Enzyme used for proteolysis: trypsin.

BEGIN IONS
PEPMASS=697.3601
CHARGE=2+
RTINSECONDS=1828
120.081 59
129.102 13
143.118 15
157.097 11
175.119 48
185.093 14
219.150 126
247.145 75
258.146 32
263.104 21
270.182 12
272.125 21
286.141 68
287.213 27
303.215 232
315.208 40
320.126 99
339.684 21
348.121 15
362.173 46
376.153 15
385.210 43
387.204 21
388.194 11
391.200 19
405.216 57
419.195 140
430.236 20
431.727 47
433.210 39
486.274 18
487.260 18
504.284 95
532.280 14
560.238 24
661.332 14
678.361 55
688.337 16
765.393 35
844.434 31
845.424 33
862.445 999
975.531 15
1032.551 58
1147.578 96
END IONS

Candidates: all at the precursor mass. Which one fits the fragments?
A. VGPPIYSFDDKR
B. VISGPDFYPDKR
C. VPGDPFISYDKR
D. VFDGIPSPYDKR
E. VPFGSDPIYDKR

D - VFDGIPSPYDKR.

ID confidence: almost certain, 99%
Assignments:
ion	m/z
y1	175.12
y2	303.22
y5	678.36
y6	765.39
y7	862.45
y7^2	431.73
y8	975.53
y9	1032.55
y10	1147.58
b2	247.15
b3	362.17
b4	419.20
b5	532.28
y5-NH3	661.33
y7-H2O	844.43
y7-NH3	845.42
a2	219.15
a4	391.20
a5	504.28
int. PS-CO	157.10
int. PS	185.09
int. FD	263.10
int. DGI	286.14
int. FDG	320.13
int. PYD	376.15
int. FDGI	433.21
int. PSPYD	560.24
int. PSPYDK	688.34
F immonium	120.08